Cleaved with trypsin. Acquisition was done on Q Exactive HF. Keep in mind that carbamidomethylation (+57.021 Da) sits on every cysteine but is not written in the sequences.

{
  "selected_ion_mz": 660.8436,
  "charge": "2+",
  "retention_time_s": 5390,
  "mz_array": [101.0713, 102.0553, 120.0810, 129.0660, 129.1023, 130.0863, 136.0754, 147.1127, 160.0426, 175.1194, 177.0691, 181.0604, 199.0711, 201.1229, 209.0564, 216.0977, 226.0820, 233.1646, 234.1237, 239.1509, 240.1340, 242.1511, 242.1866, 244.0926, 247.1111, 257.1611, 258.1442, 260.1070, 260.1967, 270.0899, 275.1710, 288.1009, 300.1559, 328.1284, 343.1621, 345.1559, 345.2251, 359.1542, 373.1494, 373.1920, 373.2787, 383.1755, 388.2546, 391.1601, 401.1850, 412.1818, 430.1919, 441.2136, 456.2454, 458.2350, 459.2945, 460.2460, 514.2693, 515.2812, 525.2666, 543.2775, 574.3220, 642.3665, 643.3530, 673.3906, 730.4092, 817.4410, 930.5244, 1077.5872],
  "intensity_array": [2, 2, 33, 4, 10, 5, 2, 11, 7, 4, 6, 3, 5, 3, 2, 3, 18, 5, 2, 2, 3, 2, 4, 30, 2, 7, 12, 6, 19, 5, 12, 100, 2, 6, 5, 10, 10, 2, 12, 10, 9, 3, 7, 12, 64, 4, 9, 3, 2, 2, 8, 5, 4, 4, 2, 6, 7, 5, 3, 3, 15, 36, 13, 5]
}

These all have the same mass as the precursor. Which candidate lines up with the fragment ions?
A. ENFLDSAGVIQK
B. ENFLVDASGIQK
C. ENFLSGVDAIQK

C
Matching the b and y ions to the spectrum gives 8 for A, 8 for B and 12 for C.

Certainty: firm
Identified fragments: 817.4410 (y8), 120.0810 (immonium F), 244.0926 (b2), 226.0820 (b2-18), 730.4092 (y7), 930.5244 (y9), 258.1442 (y2-17), 373.1494 (b3-18), 391.1601 (b3), 275.1710 (y2), 147.1127 (y1), 129.1023 (y1-18), 459.2945 (y4), 257.1611 (y2-18), 574.3220 (y5), 388.2546 (y3), 130.0863 (y1-17), 343.1621 (GVDA internal), 1077.5872 (y10), 216.0977 (a2), 673.3906 (y6), 359.1542 (SGVD internal), 102.0553 (a1), 300.1559 (DAI internal), 101.0713 (immonium Q)